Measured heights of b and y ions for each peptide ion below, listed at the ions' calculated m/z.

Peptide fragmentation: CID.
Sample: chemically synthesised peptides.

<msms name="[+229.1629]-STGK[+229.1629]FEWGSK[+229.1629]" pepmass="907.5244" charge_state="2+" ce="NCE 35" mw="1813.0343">
<MZ>317.202 376.276 418.250 463.308 475.271 490.302 520.329 554.824 647.863 670.392 676.374 698.903 706.409 719.890 749.427 832.529 835.451 979.598 982.520 1108.640 1294.720 1339.777 1351.741 1396.799 1438.773 1497.847</MZ>
<rel>5 19 5 14 3 2 37 13 5 7 8 25 100 7 42 37 24 25 37 92 30 8 12 15 17 14</rel>
<ann>"b(1)" "y(1)" "b(2)" "y(2)" "b(3)" "b(5)++" "y(3)" "b(6)++" "b(7)++" "y(7)++" "b(8)++" "y(8)++" "y(4)" "b(9)++" "y(9)++" "b(4)" "y(5)" "b(5)" "y(6)" "b(6)" "b(7)" "y(7)" "b(8)" "y(8)" "b(9)" "y(9)"</ann>
</msms>

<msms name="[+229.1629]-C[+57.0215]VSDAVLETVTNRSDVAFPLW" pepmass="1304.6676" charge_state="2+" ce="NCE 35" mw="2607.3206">
<MZ>390.201 415.234 489.269 562.302 576.301 602.809 633.340 653.333 691.328 702.867 732.408 753.391 762.365 837.938 847.435 861.434 874.454 881.454 923.989 934.467 938.967 959.507 974.518 988.501 1017.021 1024.020 1060.537 1090.568 1097.554 1103.560 1110.071 1146.081 1202.623 1204.608 1305.659 1404.724 1505.775 1518.767 1634.817 1674.868 1747.901 1761.900 1846.970 1876.927 1918.007 1975.996</MZ>
<rel>4 6 5 6 7 5 2 2 51 2 4 5 23 10 12 25 7 10 12 7 43 13 31 35 20 48 18 13 100 27 21 27 64 32 4 20 19 10 14 5 15 2 7 8 18 6</rel>
<ann>"b(1)" "y(3)" "b(2)" "y(4)" "b(3)" "y(10)++" "y(5)" "y(11)++" "b(4)" "y(12)++" "y(6)" "y(13)++" "b(5)" "b(13)++" "y(7)" "b(6)" "y(15)++" "b(14)++" "y(16)++" "y(8)" "b(15)++" "y(17)++" "b(7)" "b(16)++" "y(18)++" "b(17)++" "y(19)++" "y(9)" "b(18)++" "b(8)" "y(20)++" "b(19)++" "b(20)++" "y(10)" "y(11)" "y(12)" "y(13)" "b(12)" "y(14)" "b(13)" "y(15)" "b(14)" "y(16)" "b(15)" "y(17)" "b(16)"</ann>
</msms>

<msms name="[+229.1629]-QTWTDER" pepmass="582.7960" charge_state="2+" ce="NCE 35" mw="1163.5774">
<MZ>175.119 304.162 358.229 459.276 645.356 706.315 746.403 807.363 861.430 990.473</MZ>
<rel>6 73 4 3 3 1 3 4 100 7</rel>
<ann>"y(1)" "y(2)" "b(1)" "b(2)" "b(3)" "y(5)" "b(4)" "y(6)" "b(5)" "b(6)"</ann>
</msms>